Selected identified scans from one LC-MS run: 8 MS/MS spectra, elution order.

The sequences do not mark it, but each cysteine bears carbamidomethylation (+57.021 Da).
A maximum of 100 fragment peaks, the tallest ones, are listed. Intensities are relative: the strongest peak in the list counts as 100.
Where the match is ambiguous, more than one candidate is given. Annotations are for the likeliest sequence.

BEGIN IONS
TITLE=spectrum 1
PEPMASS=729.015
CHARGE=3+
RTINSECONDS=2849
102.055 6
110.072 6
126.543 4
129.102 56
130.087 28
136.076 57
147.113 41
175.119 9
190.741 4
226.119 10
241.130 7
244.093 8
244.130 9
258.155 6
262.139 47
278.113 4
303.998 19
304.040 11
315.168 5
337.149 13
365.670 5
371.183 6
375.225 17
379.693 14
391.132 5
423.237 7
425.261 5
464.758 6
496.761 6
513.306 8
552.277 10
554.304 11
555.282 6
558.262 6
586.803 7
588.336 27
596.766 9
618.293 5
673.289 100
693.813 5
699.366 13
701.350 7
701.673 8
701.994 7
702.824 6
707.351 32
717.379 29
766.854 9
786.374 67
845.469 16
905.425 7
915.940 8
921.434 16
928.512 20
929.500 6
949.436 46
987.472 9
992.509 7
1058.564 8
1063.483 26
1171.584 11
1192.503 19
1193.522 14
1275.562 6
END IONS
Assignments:
147.113 y1 +K
262.139 y2 +D
375.225 y3 +L
588.336 y6 +GGV
717.379 y7 +E
845.469 y8 +K
423.237 y8++
992.509 y9 +M(ox)
496.761 y9++
618.293 y11++ +NE
258.155 b2 +TR
558.262 b5 +EGN
673.289 b6 +D
337.149 b6++
786.374 b7 +L
949.436 b8 +Y
1063.483 b9 +N
596.766 b10++ +E
129.102 y1-H2O
130.087 y1-NH3
244.130 y2-H2O
513.306 y5-H2O
699.366 y7-H2O
928.512 y9-CH4SO
464.758 y9-CH4SO++
552.277 y10-H2O++
241.130 b2-NH3
1275.562 b11-CH4SO
707.351 precursor-CH4SO+++
244.093 NE internal
278.113 YN internal
315.168 KEG internal
102.055 Imm-E
136.076 Imm-Y
Best candidate: TREGNDLYNEM(ox)KEGGVLDK isolated at M+1
Probability: 0.99
Also possible: none found
Modified residues: oxidation on M11; Explained intensity: 74%

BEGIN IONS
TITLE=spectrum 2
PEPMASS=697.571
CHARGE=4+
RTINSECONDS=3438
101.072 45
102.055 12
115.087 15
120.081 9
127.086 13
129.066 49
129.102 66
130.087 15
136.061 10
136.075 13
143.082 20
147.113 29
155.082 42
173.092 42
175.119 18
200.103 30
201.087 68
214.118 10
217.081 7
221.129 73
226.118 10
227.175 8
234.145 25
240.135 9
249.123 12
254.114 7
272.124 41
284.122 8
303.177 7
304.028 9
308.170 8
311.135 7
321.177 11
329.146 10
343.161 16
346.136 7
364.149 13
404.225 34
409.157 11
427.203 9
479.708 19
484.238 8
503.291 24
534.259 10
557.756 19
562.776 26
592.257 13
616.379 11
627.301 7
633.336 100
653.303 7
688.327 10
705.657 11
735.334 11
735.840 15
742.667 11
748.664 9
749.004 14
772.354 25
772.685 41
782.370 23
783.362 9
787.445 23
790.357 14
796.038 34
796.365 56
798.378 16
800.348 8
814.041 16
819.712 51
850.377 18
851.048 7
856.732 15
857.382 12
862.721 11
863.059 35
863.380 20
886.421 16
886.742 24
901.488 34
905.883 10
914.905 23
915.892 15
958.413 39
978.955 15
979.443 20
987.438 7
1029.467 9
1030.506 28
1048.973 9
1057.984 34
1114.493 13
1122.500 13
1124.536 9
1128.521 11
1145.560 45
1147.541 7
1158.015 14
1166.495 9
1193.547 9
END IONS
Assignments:
147.113 y1 +K
234.145 y2 +S
321.177 y3 +S
484.238 y4 +Y
343.161 y6++ +SN
782.370 y7 +P
1124.536 y9 +WR
562.776 y9++
627.301 y10++ +E
735.334 y12++ +SE
850.377 y14++ +TE
914.905 y15++ +E
978.955 y16++ +K
1029.467 y17++ +T
1057.984 y18++ +G
705.657 y18+++
1122.500 y19++ +E
748.664 y19+++
1158.015 y20++ +A
772.354 y20+++
1193.547 y21++ +A
796.038 y21+++
819.712 y22+++ +A
862.721 y23+++ +E
886.421 y24+++ +A
129.066 b2 +GA
200.103 b3 +A
329.146 b4 +E
129.102 y1-H2O
130.087 y1-NH3
905.883 y15-H2O++
1048.973 y18-H2O++
311.135 b4-H2O
915.892 b18-NH3++
101.072 a2
214.118 AAA internal
254.114 AAE-H2O internal
272.124 AAE internal
102.055 Imm-E
136.075 Imm-Y
735.840 y12++ 13C
749.004 y19+++ 13C
772.685 y20+++ 13C
863.059 y23+++ 13C
Best candidate: GAAEAAAEGTKETESEEWRPSNYSSK isolated at M+2
Probability: 0.99
Also possible: none found
Modified residues: none; Explained intensity: 45%

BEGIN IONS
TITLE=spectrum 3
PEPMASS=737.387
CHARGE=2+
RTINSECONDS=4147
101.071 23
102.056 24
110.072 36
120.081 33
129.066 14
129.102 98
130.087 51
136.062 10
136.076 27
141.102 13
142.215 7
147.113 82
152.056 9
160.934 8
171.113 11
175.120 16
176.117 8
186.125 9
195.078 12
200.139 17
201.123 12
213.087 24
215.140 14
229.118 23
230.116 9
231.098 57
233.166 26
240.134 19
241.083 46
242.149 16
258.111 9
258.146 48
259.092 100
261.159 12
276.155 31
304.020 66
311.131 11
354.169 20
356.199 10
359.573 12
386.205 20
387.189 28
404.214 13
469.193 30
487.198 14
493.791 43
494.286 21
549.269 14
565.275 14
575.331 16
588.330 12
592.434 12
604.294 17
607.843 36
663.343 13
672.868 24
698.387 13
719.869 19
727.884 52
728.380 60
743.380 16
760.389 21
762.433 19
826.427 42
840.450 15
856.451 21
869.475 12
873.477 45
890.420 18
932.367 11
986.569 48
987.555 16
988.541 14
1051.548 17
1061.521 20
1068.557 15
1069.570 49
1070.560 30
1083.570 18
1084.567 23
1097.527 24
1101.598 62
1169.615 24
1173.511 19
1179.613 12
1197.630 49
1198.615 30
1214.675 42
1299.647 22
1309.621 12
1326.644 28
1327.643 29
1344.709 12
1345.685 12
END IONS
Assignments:
147.113 y1 +K
276.155 y2 +E
404.214 y3 +Q
604.294 y5 +AE
760.389 y6 +R
873.477 y7 +L
986.569 y8 +L
493.791 y8++
1101.598 y9 +D
1214.675 y10 +L
607.843 y10++
259.092 b2 +EE
487.198 b4 +LD
869.475 b7 +LLR
1069.570 b9 +AE
1197.630 b10 +Q
1326.644 b11 +E
129.102 y1-H2O
130.087 y1-NH3
258.146 y2-H2O
386.205 y3-H2O
387.189 y3-NH3
743.380 y6-NH3
856.451 y7-NH3
1083.570 y9-H2O
1084.567 y9-NH3
241.083 b2-H2O
354.169 b3-H2O
469.193 b4-H2O
1051.548 b9-H2O
1179.613 b10-H2O
1309.621 b11-NH3
102.056 a1
231.098 a2
1169.615 a10
727.884 precursor-H2O++
728.380 precursor-NH3++
201.123 LD-CO internal
229.118 LD internal
230.116 EQ-CO internal
258.111 EQ internal
101.071 Imm-Q
1327.643 b11 13C
Best candidate: EELDLLRAEQEK isolated at M+1
Probability: 0.99
Also possible: none found
Modified residues: none; Explained intensity: 62%

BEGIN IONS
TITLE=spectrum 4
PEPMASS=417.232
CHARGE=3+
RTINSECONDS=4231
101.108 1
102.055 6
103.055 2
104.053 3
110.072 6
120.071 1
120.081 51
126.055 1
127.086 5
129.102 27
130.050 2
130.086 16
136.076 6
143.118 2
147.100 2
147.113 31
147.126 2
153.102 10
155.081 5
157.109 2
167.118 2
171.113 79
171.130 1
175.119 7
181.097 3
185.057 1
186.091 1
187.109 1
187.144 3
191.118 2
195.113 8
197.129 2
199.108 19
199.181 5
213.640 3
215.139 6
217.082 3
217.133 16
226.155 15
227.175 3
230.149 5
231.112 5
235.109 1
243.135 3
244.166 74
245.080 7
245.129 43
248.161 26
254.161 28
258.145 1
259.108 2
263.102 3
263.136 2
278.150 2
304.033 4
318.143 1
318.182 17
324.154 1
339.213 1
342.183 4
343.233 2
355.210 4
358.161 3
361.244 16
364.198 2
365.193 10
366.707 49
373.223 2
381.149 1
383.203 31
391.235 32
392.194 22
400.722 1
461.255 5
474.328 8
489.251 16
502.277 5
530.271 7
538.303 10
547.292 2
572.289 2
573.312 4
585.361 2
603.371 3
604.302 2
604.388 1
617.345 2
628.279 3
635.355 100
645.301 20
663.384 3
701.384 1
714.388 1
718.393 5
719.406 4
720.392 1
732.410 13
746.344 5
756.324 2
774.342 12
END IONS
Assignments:
147.113 y1 +K
248.161 y2 +T
361.244 y3 +L
474.328 y4 +L
603.371 y5 +E
718.393 y6 +D
254.161 b2 +RP
383.203 b3 +E
530.271 b4 +F
645.301 b5 +D
774.342 b6 +E
129.102 y1-H2O
130.086 y1-NH3
230.149 y2-H2O
343.233 y3-H2O
585.361 y5-H2O
365.193 b3-H2O
756.324 b6-H2O
355.210 a3
502.277 a4
746.344 a6
358.161 DEL internal
101.108 Imm-K
102.055 Imm-E
120.081 Imm-F
Best candidate: RPEFDELLTK isolated at M+2
Probability: 0.90
Also possible: none found
Modified residues: none; Explained intensity: 32%

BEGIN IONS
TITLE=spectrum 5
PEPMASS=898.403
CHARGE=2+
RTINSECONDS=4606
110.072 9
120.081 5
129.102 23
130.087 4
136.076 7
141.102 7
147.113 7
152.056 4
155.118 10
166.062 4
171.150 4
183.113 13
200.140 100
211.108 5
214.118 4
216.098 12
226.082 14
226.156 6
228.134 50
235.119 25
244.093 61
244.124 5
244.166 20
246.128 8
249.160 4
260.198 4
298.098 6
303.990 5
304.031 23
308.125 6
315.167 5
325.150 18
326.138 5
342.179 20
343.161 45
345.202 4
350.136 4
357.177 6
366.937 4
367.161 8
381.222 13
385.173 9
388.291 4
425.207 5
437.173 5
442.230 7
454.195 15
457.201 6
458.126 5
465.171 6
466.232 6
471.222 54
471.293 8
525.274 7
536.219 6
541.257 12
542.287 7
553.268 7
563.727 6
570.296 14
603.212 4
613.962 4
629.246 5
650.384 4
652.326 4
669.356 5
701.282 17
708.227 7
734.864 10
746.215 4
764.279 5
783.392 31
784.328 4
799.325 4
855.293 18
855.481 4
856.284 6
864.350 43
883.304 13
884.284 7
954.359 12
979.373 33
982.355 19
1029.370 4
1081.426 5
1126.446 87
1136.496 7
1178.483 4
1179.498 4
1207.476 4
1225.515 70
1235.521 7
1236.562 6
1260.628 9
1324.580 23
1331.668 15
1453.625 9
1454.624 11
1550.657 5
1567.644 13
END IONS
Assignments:
147.113 y1 +K
244.166 y2 +P
381.222 y3 +H
541.257 y4 +C
701.282 y5 +C
864.350 y6 +Y
979.373 y7 +D
1126.446 y8 +F
563.727 y8++
1225.515 y9 +V
1324.580 y10 +V
1453.625 y11 +E
228.134 b2 +NI
342.179 b3 +N
471.222 b4 +E
669.356 b6 +VV
129.102 y1-H2O
130.087 y1-NH3
226.156 y2-H2O
211.108 b2-NH3
325.150 b3-NH3
454.195 b4-NH3
652.326 b6-NH3
200.140 a2
216.098 NE-CO internal
226.082 NE-H2O internal
235.119 HP internal
244.093 NE internal
298.098 CH internal
343.161 NEV internal
357.177 INE internal
442.230 NEVV internal
458.126 CCH internal
110.072 Imm-H
120.081 Imm-F
136.076 Imm-Y
1454.624 y11 13C
Best candidate: NINEVVFDYCCHPK isolated at M+1
Probability: 0.99
Also possible: none found
Modified residues: only the fixed ones; Explained intensity: 65%

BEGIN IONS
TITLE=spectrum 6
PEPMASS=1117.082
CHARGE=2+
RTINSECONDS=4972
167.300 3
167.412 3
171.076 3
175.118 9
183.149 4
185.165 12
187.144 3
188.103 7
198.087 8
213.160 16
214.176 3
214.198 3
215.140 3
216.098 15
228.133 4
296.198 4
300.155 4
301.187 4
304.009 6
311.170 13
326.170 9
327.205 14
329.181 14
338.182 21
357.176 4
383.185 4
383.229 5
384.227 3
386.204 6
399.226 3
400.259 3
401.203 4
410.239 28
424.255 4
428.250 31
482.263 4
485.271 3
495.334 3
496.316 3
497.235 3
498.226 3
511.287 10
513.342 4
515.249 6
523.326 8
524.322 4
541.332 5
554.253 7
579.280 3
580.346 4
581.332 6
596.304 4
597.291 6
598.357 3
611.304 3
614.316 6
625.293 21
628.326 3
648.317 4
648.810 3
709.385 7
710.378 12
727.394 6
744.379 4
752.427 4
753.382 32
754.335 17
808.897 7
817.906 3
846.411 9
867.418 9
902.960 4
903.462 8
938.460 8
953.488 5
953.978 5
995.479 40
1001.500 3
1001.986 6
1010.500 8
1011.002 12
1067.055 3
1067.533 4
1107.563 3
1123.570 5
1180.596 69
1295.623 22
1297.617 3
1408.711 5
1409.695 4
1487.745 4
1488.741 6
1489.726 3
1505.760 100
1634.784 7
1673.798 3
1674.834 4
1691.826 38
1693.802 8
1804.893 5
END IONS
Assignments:
175.118 y1 +R
338.182 y2 +Y
554.253 y4 +SE
625.293 y5 +A
754.335 y6 +E
867.418 y7 +I
938.460 y8 +A
995.479 y9 +G
1123.570 y10 +K
1180.596 y11 +G
1295.623 y12 +D
648.317 y12++
1408.711 y13 +I
1505.760 y14 +P
753.382 y14++
1634.784 y15 +E
817.906 y15++
1691.826 y16 +G
846.411 y16++
1804.893 y17 +L
902.960 y17++
953.488 y18++ +T
1010.500 y19++ +N
1067.055 y20++ +I
213.160 b2 +VI
327.205 b3 +N
428.250 b4 +T
541.332 b5 +L
598.357 b6 +G
727.394 b7 +E
1487.745 y14-H2O
1488.741 y14-NH3
744.379 y14-H2O++
808.897 y15-H2O++
1673.798 y16-H2O
1001.500 y19-H2O++
1001.986 y19-NH3++
410.239 b4-H2O
523.326 b5-H2O
580.346 b6-H2O
581.332 b6-NH3
709.385 b7-H2O
710.378 b7-NH3
185.165 a2
513.342 a5
1107.563 precursor-H2O++
187.144 TL-CO internal
188.103 NT-CO internal
198.087 NT-H2O internal
215.140 TL internal
216.098 NT internal
228.133 IN internal
300.155 LGE internal
311.170 INT-H2O internal
326.170 PID internal
329.181 INT internal
386.204 NTLG internal
401.203 TLGE internal
511.287 PIDGK internal
903.462 y17++ 13C
1011.002 y19++ 13C
Best candidate: VINTLGEPIDGKGAIEASEYR isolated at M+1
Probability: 0.99
Also possible: none found
Modified residues: none; Explained intensity: 84%

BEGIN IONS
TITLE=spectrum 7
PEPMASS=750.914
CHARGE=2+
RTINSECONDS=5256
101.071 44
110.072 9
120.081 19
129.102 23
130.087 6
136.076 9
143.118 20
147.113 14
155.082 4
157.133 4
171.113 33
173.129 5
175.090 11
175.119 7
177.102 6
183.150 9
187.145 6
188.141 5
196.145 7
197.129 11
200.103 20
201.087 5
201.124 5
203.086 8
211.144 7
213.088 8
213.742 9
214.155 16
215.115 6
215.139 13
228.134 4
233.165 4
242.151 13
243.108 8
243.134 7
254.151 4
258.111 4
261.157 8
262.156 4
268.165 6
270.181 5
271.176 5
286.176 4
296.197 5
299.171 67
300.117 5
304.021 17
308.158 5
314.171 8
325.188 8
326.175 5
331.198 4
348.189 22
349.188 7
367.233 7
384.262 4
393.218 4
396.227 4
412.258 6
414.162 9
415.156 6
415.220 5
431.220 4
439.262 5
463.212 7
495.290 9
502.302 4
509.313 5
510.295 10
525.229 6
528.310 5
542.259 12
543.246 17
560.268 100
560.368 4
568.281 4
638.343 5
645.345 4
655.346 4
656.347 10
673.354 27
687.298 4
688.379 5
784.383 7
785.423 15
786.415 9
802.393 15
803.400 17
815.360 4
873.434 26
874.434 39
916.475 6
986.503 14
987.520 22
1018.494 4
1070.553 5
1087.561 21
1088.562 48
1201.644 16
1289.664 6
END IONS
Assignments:
147.113 y1 +K
261.157 y2 +N
348.189 y3 +S
463.212 y4 +D
560.268 y5 +P
673.354 y6 +L
802.393 y7 +E
873.434 y8 +A
986.503 y9 +L
1087.561 y10 +T
171.113 b2 +VA
299.171 b3 +Q
412.258 b4 +I
129.102 y1-H2O
130.087 y1-NH3
542.259 y5-H2O
543.246 y5-NH3
655.346 y6-H2O
784.383 y7-H2O
1070.553 y10-NH3
656.347 y12-NH3++
495.290 b5-H2O
143.118 a2
271.176 a3
384.262 a4
268.165 TLA-H2O internal
286.176 TLA internal
300.117 PDS internal
314.171 LAE internal
414.162 PDSN internal
415.220 TLAE internal
101.071 Imm-Q
803.400 y7 13C
874.434 y8 13C
1088.562 y10 13C
Best candidate: VAQITLAELPDSNK isolated at M+2
Probability: 0.99
Also possible: none found
Modified residues: none; Explained intensity: 58%

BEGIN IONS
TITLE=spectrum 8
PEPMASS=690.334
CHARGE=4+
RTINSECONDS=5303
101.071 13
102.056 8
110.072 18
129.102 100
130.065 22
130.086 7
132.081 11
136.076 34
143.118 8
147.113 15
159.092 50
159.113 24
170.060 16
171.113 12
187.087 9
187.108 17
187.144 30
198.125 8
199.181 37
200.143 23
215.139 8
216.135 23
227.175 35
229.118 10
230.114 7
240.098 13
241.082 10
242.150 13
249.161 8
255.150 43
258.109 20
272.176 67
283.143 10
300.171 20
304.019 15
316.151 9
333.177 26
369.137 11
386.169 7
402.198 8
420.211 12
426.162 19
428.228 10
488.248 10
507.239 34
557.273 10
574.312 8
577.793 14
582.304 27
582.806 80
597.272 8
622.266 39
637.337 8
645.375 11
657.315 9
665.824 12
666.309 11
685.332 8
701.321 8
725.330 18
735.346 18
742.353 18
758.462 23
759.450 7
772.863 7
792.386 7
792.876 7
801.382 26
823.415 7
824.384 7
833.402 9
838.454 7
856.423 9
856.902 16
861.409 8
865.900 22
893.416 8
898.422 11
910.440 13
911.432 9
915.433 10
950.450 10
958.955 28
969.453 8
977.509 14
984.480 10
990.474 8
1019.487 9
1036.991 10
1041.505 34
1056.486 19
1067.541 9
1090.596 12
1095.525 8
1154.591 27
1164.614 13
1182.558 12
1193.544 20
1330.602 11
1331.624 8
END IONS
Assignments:
333.177 y3 +KGE
420.211 y4 +S
507.239 y5 +S
622.266 y6 +D
735.346 y7 +I
898.422 y8 +Y
969.453 y9 +A
1056.486 y10 +S
1193.544 y11 +H
597.272 y11++
1330.602 y12 +H
701.321 y13++ +A
801.382 y15++ +SL
865.900 y16++ +E
915.433 y17++ +V
958.955 y18++ +S
1036.991 y20++ +GV
300.171 b2 +WL
428.228 b3 +Q
557.273 b4 +E
685.332 b5 +Q
742.353 b6 +G
316.151 y3-NH3
402.198 y4-H2O
792.386 y15-H2O++
792.876 y15-NH3++
856.902 y16-H2O++
950.450 y18-NH3++
725.330 b6-NH3
823.415 b7-H2O
824.384 b7-NH3
910.440 b8-H2O
911.432 b8-NH3
272.176 a2
386.169 QEQ internal
101.071 Imm-Q
102.056 Imm-E
110.072 Imm-H
136.076 Imm-Y
159.092 Imm-W
Best candidate: WLQEQGVSVESLAHHSAYIDSSKGE isolated at M+1
Probability: 0.99
Also possible: none found
Modified residues: none; Explained intensity: 40%

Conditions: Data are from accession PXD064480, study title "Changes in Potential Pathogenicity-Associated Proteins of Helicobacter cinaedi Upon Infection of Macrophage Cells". Origin (species): Helicobacter cinaedi CCUG 18818 = ATCC BAA-847. Sample conditions: strain: ATCC BAA-847. Peptides were produced with trypsin as the protease. Mass spectrometer: Q Exactive HF.